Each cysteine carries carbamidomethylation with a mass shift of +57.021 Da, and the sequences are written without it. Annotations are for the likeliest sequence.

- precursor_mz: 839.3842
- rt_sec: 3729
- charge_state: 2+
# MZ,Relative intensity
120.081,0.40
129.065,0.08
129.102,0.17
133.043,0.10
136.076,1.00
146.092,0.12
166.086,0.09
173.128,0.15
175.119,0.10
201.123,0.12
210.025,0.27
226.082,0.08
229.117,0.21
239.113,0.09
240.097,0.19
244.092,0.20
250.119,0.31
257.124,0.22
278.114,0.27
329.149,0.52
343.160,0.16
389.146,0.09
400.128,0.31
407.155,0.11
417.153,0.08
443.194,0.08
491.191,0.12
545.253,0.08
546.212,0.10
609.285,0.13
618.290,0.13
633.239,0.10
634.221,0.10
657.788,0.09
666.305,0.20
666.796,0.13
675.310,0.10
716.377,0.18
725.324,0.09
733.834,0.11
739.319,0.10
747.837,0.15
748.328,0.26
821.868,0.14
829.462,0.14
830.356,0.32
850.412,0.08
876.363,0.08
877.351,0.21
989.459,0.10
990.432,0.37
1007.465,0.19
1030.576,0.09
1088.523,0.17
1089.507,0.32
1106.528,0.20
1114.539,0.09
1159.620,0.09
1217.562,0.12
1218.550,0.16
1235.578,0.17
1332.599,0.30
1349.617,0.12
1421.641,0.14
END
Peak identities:
| m/z | ion |
|---|---|
| 166.086 | y1 +F |
| 329.149 | y2 +Y |
| 443.194 | y3 +N |
| 1114.539 | y9 |
| 1421.641 | y11 +CF |
| 257.124 | b2 +QQ |
| 417.153 | b3 +C |
| 1007.465 | b8 |
| 1106.528 | b9 +V |
| 1235.578 | b10 +E |
| 618.290 | b10^2 |
| 1349.617 | b11 +N |
| 675.310 | b11^2 |
| 239.113 | b2-18 |
| 240.097 | b2-17 |
| 400.128 | b3-17 |
| 546.212 | b4-18 |
| 633.239 | b5-18 |
| 876.363 | b7-18 |
| 877.351 | b7-17 |
| 989.459 | b8-18 |
| 990.432 | b8-17 |
| 1088.523 | b9-18 |
| 1089.507 | b9-17 |
| 545.253 | b9-17^2 |
| 1217.562 | b10-18 |
| 1218.550 | b10-17 |
| 609.285 | b10-18^2 |
| 1332.599 | b11-17 |
| 666.305 | b11-18^2 |
| 666.796 | b11-17^2 |
| 747.837 | b12-18^2 |
| 748.328 | b12-17^2 |
| 201.123 | DI-28 internal |
| 226.082 | EN-18 internal |
| 229.117 | DI internal |
| 244.092 | EN internal |
| 250.119 | NY-28 internal |
| 278.114 | NY internal |
| 343.160 | VEN internal |
| 389.146 | ENY-18 internal |
| 407.155 | ENY internal |
| 120.081 | immonium F |
| 133.043 | immonium C(cam) |
| 136.076 | immonium Y |
Assignment: QQCFSKDIVENYF (confidence 99%)
Molecular formula: C75H108N18O24S
Matched intensity: 78%
Backbone bonds with an ion: 8 of 12
Organism: Homo sapiens
Measured neutral mass: 1676.754 Da
Peptide ends: one end was not made by the enzyme
Residues whose order the peaks leave open: S5-I8

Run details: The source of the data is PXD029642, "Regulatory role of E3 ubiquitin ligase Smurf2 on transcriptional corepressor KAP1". Species sampled: Homo sapiens. Experimental condition: strain: HEK293T; material: cells; genotype: FLAG-KAP1 overexpression. The peptides come from proteins digested with trypsin. Fragmentation by HCD; spectra measured on Q Exactive.